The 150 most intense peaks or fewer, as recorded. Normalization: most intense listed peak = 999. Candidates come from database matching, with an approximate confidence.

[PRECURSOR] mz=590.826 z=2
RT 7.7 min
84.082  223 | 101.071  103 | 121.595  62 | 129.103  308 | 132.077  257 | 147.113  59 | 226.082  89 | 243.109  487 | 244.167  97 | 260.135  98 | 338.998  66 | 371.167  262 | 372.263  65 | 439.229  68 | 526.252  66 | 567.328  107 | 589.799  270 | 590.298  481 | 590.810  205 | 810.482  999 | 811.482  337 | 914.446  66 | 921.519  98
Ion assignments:
- 84.082: imm K-NH3
- 101.071: imm Q
- 129.103: y(1)-H2O
- 147.113: y(1)
- 226.082: b(2)-NH3
- 243.109: b(2)
- 244.167: y(2)
- 371.167: b(3)
- 372.263: y(3)
- 439.229: int PGGAGV
- 810.482: y(9)
- 811.482: y(9) M+1
- 921.519: y(10)-NH3
Best hit: NQQPGGAGVKPK (0.90)
Modifications: none | Elemental formula: C50H85N17O16 | Theoretical neutral mass: 1179.6360 Da | Share of listed intensity explained: 66% | Taxon: Nasonia vitripennis | Order not shown by the fragments: N1-Q2, P4-V9

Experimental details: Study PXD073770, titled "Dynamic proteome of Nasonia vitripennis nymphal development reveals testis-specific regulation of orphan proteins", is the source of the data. Organism: Nasonia vitripennis. Digested with trypsin. Instrument | Q Exactive HF.